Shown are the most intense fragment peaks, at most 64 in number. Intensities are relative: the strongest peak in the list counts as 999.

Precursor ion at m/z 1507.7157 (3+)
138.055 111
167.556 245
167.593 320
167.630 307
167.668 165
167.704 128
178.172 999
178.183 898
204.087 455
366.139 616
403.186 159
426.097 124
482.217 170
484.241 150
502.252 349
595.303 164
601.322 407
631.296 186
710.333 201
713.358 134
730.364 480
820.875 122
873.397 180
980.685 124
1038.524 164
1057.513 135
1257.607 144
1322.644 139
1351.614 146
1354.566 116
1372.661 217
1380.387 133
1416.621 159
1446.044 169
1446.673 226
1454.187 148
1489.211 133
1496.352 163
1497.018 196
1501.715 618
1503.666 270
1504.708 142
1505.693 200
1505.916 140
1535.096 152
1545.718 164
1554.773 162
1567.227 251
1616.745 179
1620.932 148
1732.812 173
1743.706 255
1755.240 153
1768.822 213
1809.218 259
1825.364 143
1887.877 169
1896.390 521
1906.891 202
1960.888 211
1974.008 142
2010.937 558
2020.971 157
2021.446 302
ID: VSDTVVEPYNATLSVHQLVENTDETYSIDN(+0.98)EALYDIC(+57.02)FR
Reliability: 85%
Formula: C197H298N48O72S
Theoretical neutral mass: 4520.0853 Da
Precursor mass error: +8.8 ppm
Bonds covered: 11 of 38
Measured neutral mass: 4520.125 Da
Marked peaks:
138.055 111 unknown
167.556 245 unknown
167.593 320 unknown
167.630 307 unknown
167.668 165 unknown
167.704 128 unknown
178.172 999 unknown
178.183 898 unknown
204.087 455 unknown
366.139 616 unknown
403.186 159 b4
426.097 124 unknown
482.217 170 y3
484.241 150 b5-H2O
502.252 349 b5
595.303 164 y4
601.322 407 b6
631.296 186 unknown
710.333 201 y5
713.358 134 unknown
730.364 480 b7
820.875 122 unknown
873.397 180 y6
980.685 124 unknown
1038.524 164 unknown
1057.513 135 y8
1257.607 144 unknown
1322.644 139 unknown
1351.614 146 unknown
1354.566 116 unknown
1372.661 217 b13-NH3
1380.387 133 unknown
1416.621 159 y11
1446.044 169 unknown
1446.673 226 unknown
1454.187 148 unknown
1489.211 133 unknown
1496.352 163 unknown
1497.018 196 unknown
1501.715 618 precursor-H2O+++
1503.666 270 unknown
1504.708 142 unknown
1505.693 200 unknown
1505.916 140 unknown
1535.096 152 unknown
1545.718 164 unknown
1554.773 162 unknown
1567.227 251 unknown
1616.745 179 y13
1620.932 148 unknown
1732.812 173 b31++
1743.706 255 unknown
1755.240 153 unknown
1768.822 213 unknown
1809.218 259 unknown
1825.364 143 unknown
1887.877 169 y32-NH3++
1896.390 521 y32++
1906.891 202 unknown
1960.888 211 y33++
1974.008 142 unknown
2010.937 558 unknown
2020.971 157 unknown
2021.446 302 unknown

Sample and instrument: Conditions of this sample: organism: Mus musculus; material: brain; treatment: sialidase. enzyme=trypsin. Setup: Orbitrap Fusion Lumos, HCD.